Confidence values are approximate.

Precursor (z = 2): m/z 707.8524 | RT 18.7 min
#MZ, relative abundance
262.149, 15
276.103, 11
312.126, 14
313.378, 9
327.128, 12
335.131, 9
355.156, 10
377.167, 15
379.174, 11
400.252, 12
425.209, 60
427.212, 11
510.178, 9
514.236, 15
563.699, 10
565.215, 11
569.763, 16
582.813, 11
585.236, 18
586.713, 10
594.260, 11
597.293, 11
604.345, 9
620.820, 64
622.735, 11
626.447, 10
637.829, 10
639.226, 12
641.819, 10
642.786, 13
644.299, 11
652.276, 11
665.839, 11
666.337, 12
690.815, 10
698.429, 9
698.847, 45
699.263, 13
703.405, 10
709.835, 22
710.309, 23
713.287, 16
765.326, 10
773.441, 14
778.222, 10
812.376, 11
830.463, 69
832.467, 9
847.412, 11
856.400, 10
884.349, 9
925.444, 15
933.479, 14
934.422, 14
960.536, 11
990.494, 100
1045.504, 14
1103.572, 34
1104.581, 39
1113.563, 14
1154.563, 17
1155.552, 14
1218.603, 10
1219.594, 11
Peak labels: y2 (262.149) | y3 (377.167) | y7 (773.441) | y8 (830.463) | y9 (990.494) | y10 (1103.572) | y11(2+) (620.820) | b3 (312.126) | b4 (425.209) | b5 (585.236) | b7 (713.287) | b9 (925.444) | precursor-18(2+) (698.847) | y10 13C (1104.581)
Best hit: SSHLC(+57.02)GAVLIDSR
How sure: almost certain
Modified residues: carbamidomethylation on C5 | Monoisotopic mass: 1413.7034 Da | Explained intensity: 47% | Backbone bonds with an ion: 9 of 12 | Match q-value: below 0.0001 | Precursor neutral mass: 1413.690 Da

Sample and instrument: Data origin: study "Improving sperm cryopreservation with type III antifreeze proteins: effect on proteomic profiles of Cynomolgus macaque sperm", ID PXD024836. Sample conditions: organism: Macaca fascicularis; material: sperm. The digesting enzyme was trypsin. Which instrument? timsTOF Pro.